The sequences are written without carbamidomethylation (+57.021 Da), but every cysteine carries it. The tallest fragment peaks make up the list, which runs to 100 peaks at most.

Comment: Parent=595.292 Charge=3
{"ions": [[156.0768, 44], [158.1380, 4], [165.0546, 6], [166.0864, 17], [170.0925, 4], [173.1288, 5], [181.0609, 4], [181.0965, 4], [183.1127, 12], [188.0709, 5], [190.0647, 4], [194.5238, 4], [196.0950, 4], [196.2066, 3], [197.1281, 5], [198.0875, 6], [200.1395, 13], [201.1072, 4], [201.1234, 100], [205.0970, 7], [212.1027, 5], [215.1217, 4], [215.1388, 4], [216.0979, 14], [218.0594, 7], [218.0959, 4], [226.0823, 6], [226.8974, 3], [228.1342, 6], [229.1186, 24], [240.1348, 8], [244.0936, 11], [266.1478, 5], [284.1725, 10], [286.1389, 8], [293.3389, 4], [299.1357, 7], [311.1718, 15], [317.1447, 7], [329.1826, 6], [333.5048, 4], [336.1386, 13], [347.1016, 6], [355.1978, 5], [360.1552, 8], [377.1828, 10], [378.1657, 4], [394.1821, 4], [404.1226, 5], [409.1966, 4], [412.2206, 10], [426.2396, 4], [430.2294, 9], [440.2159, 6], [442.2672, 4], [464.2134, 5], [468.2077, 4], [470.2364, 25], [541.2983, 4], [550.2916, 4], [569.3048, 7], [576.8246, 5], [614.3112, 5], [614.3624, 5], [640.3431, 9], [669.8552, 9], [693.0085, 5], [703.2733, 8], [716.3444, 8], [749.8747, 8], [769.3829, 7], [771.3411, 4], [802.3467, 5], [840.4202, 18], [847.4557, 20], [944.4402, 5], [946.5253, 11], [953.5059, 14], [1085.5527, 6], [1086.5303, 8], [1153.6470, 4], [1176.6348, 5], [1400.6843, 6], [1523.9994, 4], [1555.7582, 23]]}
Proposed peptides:
  DLGCGEAKIAEAVGEKH [99%]
Elemental formula: C74H122N22O27S | Theoretical neutral mass: 1782.8570 Da | Intensity explained: 52% | Bonds covered: 13 of 16 | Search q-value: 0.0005 | From protein: Ribosomal RNA-processing protein 8 (rrp-8, O44410) | Organism: Caenorhabditis elegans | Precursor neutral mass: 1782.854 Da
Fragment ions: {"156.0768": "y1", "284.1725": "y2", "470.2364": "y4", "569.3048": "y5", "640.3431": "y6", "769.3829": "y7", "840.4202": "y8", "953.5059": "y9", "541.2983": "y10^2", "576.8246": "y11^2", "669.8552": "y13^2", "749.8747": "y14^2", "1555.7582": "y15", "229.1186": "b2", "286.1389": "b3", "703.2733": "b7", "464.2134": "b9-17^2", "201.1234": "a2", "190.0647": "int(GC-28)", "200.1395": "int(AK)", "218.0594": "int(GC)", "228.1342": "int(AVG)", "311.1718": "int(EAK-18)", "329.1826": "int(EAK)", "347.1016": "int(CGE)", "404.1226": "int(GCGE)", "442.2672": "int(EAKI)"}

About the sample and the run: Source organism: Caenorhabditis elegans. Sample conditions: strain: syp-4::ha(ie29); gfp::cosa-1(meIs8); genotype: HA-tagged SYP-4, GFP-tagged COSA-1; material: meiotic nuclei from germline; time: young adult (48 hours after L1); medium: peptone-enriched nematode growth medium with E. coli OP50; treatment: bait: anti-HA antibody (SYP-4::HA); extract: anti-HA immunoprecipitation, in-gel digestion. Enzyme used for proteolysis: chymotrypsin.